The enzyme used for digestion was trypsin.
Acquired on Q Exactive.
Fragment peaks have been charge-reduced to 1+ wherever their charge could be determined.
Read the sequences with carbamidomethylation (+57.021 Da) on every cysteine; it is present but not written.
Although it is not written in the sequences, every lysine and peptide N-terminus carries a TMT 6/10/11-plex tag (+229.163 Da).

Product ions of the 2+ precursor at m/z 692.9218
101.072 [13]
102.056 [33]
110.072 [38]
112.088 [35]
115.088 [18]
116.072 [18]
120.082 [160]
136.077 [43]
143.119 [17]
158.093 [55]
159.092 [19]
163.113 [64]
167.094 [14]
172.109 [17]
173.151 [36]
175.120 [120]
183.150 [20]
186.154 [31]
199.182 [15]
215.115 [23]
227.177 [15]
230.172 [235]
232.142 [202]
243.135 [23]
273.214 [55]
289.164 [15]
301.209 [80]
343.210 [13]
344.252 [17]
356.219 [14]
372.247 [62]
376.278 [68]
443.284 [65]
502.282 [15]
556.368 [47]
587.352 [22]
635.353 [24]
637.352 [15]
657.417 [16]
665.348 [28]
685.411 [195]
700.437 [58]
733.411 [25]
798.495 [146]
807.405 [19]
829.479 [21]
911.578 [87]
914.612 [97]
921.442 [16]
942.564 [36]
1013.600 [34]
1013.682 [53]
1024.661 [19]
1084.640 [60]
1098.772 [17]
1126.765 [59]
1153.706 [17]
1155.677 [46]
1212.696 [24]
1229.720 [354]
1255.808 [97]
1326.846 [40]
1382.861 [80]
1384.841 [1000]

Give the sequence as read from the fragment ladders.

The precursor ion (m/z 692.9218, charge 2+) has a neutral mass of 1383.829 Da.

y fragments, read from the C-terminus, starting with one water and one proton (19.018):
y1 175.120: +156.102 = R
y2 232.142: +57.022 = G
y(n) 587.352: +355.210 = a gap (residues unknown)
y(n) 700.437: +113.085 = L/I
y(n) 829.479: +129.042 = E
y(n) 942.564: +113.085 = L/I
y(n) 1013.600: +71.036 = A
y(n) 1084.640: +71.040 = A
Mass difference, last y ion to MH+: 300.20 = A with the terminal +229.16

Here is the b series, read from the N-terminus and starting from a proton (1.007):
b1 301.209: +300.202 = A with the terminal +229.16
b2 372.247: +71.038 = A
b3 443.284: +71.037 = A
b4 556.368: +113.084 = L/I
b5 685.411: +129.043 = E
b6 798.495: +113.084 = L/I
b7 911.578: +113.083 = L/I
b8 1024.661: +113.083 = L/I
b9 1153.706: +129.045 = E
(MH+ - H2O) less the final b ion: 213.12 = possibly G + R, or N + V (order not shown)

The match is AAALEILLEGR (calculated mass 1383.829 Da). The steps do not tell L from I, so the letters chosen there are not shown by the ladders.

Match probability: 99%
Fragment ions:
m/z 102.06: imm E
m/z 112.09: imm R-NH3
m/z 158.09: y1-NH3
m/z 175.12: y1
m/z 215.12: y2-NH3
m/z 230.17: tag ion
m/z 232.14: y2
m/z 273.21: a1
m/z 301.21: b1
m/z 344.25: a2
m/z 356.22: internal-LEI
m/z 372.25: b2
m/z 443.28: b3
m/z 556.37: b4
m/z 587.35: y5
m/z 657.42: a5
m/z 685.41: b5
m/z 700.44: y6
m/z 798.50: b6
m/z 829.48: y7
m/z 911.58: b7
m/z 942.56: y8
m/z 1013.60: y9
m/z 1024.66: b8
m/z 1084.64: y10
m/z 1153.71: b9
m/z 1384.84: precursor